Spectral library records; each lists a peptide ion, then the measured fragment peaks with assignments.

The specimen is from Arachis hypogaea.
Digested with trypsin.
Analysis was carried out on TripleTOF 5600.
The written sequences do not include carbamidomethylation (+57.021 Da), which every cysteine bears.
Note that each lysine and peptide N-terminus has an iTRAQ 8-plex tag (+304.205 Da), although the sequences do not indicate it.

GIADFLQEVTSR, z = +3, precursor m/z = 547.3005
    141.100=94
    142.031=163
    143.105=217
    145.103=247
    147.103=94
    175.119=154 <y1>
    187.135=122
    201.121=115
    201.181=202
    215.117=106
    219.192=151
    245.124=95 <y2-NH3>
    257.091=123
    259.092=999
    261.102=90
    304.221=95
    304.232=95
    305.201=75
    305.217=180
    317.173=56
    330.156=75
    346.136=52
    346.178=76 <y3-NH3>
    357.166=56
    362.227=299 <b1>
    362.243=66
    363.199=151 <y3>
    376.244=56
    390.312=114
    391.300=77
    417.301=128
    418.295=703
    418.315=104
    427.172=132
    447.324=132 <a2>
    451.320=124
    462.269=151 <y4>
    475.307=199
    475.329=95
    501.339=47
    503.390=65
    530.400=49
    531.373=237
    531.392=123
    545.344=94
    562.340=47
    589.353=108
    591.300=85
    591.316=180 <y5>
    591.346=56
    617.399=42
    618.378=50
    623.312=69
    661.378=579 <b4>
    661.414=145
    678.454=125
    684.330=58
    702.346=133 <y6-NH3>
    719.355=236 <y6>
    719.396=150
    744.412=49
    762.434=40
    780.460=127
    793.477=217
    793.507=38
    808.425=66
    808.464=146 <b5>
    810.447=37
    832.437=128 <y7>
    834.446=42
    876.504=47
    876.540=56
    877.528=65
    894.529=38
    917.391=38
    921.531=96 <b6>
    1121.702=21
    1165.560=28
    1237.633=19
Confidence: near certain, 99%

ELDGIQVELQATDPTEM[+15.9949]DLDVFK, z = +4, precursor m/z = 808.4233
    141.096=160
    145.102=251
    163.107=167
    175.114=149
    201.182=290
    203.178=172
    219.192=285
    229.115=182
    255.081=142
    259.093=234
    305.212=236 <intact tag>
    323.225=150
    328.158=182
    369.203=108
    371.203=99
    383.172=165
    395.185=87
    418.298=148
    419.228=115
    424.198=116
    434.251=455 <b1>
    451.309=999 <y1>
    451.331=437
    470.267=87
    475.182=104 <internal PTEM[+15.9949]>
    480.765=184
    486.258=105
    488.244=99
    491.194=100
    522.330=99
    530.305=192
    545.281=115
    547.328=117 <b2>
    554.283=104
    564.391=251
    564.418=117
    585.335=146
    588.254=92
    590.227=92
    598.371=307
    598.388=693 <y2>
    598.412=202
    616.244=100
    634.341=87
    636.393=87
    643.342=241
    648.376=92
    649.306=87
    652.346=137
    662.344=179
    662.378=301 <b3>
    663.446=170
    697.448=401 <y3>
    703.302=153
    719.378=775 <b4>
    719.415=286
    751.402=88
    754.337=104
    757.884=105 <y10²⁺>
    759.399=115
    764.401=99
    777.351=122
    792.510=118
    793.479=112
    804.469=117 <a5>
    812.472=485 <y4>
    814.472=92 <b5-H2O>
    815.426=115
    817.542=149
    818.329=151
    832.466=535 <b5>
    832.478=269
    832.498=202
    877.495=134
    890.461=162
    895.457=139
    905.433=103
    913.478=91
    925.580=99 <y5>
    931.489=100
    956.447=141 <y14-H2O²⁺>
    960.488=184
    960.524=839 <b6>
    960.573=219
    962.520=99
    975.533=87
    1004.615=271
    1040.533=88
    1059.606=259 <b7>
    1059.641=116
    1067.555=108
    1187.650=140 <y7>
    1188.631=302 <b8>
    1188.658=181 <y7 13C>
    1189.667=202 <y7 13C2>
    1301.728=151 <b9>
    1306.632=137
    1500.808=232 <b11>
    1609.679=99
    1614.903=203
Confidence: near certain, 99%